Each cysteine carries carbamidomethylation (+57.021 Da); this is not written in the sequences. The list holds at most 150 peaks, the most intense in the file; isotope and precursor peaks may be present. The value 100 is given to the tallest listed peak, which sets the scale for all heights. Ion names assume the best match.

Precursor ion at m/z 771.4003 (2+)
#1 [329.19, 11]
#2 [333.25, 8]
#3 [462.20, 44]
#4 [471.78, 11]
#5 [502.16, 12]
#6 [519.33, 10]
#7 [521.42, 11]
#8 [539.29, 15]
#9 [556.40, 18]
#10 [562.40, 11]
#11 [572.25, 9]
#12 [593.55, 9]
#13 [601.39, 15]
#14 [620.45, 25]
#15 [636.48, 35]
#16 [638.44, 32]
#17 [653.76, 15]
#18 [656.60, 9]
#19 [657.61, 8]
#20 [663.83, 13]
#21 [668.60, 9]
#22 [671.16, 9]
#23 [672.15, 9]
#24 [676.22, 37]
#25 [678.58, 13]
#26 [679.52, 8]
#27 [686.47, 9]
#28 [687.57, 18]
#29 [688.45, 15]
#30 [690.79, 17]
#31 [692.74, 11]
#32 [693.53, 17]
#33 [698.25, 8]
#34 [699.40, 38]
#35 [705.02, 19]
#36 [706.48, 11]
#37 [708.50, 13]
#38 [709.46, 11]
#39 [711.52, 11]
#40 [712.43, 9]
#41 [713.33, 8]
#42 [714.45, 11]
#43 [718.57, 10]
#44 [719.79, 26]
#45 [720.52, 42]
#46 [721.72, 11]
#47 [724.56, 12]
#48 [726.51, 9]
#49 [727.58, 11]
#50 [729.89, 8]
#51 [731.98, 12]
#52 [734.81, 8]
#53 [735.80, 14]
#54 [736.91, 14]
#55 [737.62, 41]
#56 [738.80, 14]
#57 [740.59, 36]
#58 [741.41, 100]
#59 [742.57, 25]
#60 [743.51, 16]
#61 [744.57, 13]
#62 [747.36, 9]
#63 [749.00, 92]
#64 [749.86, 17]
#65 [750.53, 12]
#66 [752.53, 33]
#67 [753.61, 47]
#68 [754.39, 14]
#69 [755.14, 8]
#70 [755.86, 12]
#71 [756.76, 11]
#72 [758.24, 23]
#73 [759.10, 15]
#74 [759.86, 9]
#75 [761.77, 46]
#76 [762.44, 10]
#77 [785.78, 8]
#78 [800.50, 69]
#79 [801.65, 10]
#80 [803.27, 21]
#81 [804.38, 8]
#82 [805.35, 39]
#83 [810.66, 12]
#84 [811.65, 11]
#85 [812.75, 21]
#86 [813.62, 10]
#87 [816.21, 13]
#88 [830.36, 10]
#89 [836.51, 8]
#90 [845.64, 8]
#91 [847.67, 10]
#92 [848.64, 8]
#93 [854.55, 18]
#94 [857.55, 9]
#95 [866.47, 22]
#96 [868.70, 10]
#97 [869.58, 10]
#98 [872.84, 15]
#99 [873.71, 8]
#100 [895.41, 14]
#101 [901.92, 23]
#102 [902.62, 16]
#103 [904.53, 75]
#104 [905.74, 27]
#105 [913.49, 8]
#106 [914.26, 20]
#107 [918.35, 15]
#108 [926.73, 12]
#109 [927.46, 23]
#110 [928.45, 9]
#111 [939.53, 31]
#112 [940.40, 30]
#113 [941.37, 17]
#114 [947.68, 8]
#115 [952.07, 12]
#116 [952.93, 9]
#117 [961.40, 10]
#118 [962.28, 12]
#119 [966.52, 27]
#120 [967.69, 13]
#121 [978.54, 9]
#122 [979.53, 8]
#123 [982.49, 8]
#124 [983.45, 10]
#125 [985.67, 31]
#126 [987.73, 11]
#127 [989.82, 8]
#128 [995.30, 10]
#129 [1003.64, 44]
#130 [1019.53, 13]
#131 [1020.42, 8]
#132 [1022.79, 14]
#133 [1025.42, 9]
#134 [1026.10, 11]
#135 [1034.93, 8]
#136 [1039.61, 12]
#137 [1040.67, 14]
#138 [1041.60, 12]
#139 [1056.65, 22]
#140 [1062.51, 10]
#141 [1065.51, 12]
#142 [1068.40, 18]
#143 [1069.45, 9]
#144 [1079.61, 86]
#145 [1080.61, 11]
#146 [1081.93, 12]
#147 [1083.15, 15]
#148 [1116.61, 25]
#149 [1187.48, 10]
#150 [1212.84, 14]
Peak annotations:
* 333.25 = y2
* 521.42 = b6-H2O
* 539.29 = b6
* 562.40 = y4
* 620.45 = b7-H2O
* 638.44 = b7
* 676.22 = y5
* 699.40 = y12^2
* 737.62 = b8
* 738.80 = b8+i
* 762.44 = p-H2O^2
* 805.35 = y6
* 866.47 = b9
* 904.53 = y7
* 1003.64 = y8
* 1116.61 = y9
Candidate: GSPIALVVENNDWK
Reliability: high, 99%
Modified residues: none; Calculated mass: 1540.7886 Da; Error: -1.6 ppm; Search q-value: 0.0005; Organism: Bacillus subtilis; Observed mass: 1540.786 Da; Termini: one end was not made by the enzyme; Residues the ladder does not order: G1-S2, P3-A5, N11-D12, W13-K14

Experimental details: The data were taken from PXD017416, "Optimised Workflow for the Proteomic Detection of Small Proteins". Biological source: Bacillus subtilis subsp. subtilis str. 168. Sample details: strain: 168 trp+; material: cells (intracellular proteins); extract: Lys-C digest; method: LTQ Orbitrap Elite, CID. Fragmentation = CID. MS2 resolution: low (0.5 m/z tolerance).